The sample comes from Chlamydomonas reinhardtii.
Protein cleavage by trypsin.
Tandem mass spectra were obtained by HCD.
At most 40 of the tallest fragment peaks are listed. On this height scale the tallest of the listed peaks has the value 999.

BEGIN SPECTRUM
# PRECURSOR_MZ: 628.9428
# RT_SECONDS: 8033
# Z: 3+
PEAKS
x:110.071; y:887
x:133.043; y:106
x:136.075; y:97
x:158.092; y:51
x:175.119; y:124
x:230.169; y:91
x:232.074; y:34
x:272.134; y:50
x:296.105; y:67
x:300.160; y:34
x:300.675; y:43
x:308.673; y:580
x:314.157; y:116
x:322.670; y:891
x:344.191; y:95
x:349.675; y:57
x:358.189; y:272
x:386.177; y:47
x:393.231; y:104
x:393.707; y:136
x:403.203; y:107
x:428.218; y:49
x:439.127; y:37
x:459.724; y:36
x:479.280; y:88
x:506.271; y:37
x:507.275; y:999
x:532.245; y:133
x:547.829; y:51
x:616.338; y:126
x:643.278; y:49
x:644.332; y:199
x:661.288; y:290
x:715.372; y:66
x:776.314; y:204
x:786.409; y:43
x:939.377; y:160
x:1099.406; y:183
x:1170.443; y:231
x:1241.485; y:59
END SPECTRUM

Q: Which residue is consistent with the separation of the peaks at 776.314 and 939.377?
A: The spacing of 163.063 matches tyrosine (Y), whose residue mass is 163.063.

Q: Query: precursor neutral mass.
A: Applying (m/z − 1.00728) × 3 yields 1883.807 Da.

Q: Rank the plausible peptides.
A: [TMT6plex]-YNHAAC[Carbamidomethyl]YDEENNR (prob. 99%)

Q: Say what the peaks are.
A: 110.071 is imm(H), 133.043 is imm(C(cam)), 136.075 is imm(Y), 158.092 is y1-NH3, 175.119 is y1, 230.169 is intact tag, 232.074 is int. AC[Carbamidomethyl], 272.134 is y2-NH3, 314.157 is b3-NH3++, 322.670 is b3++, 349.675 is b4-NH3++, 358.189 is b4++, 386.177 is y3-NH3, 393.231 is b1, 393.707 is b5++, 403.203 is y3, 439.127 is int. C[Carbamidomethyl]YD, 479.280 is a2, 507.275 is b2, 532.245 is y4, 616.338 is a3, 643.278 is y5-H2O, 644.332 is b3, 661.288 is y5, 715.372 is b4, 776.314 is y6, 786.409 is b5, 939.377 is y7, 1099.406 is y8, 1170.443 is y9, 1241.485 is y10

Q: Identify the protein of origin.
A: Dynein regulatory complex subunit 7 (DRC7, A8JAM0), residues 351 to 363 (not unique: other genes encoding it, 1).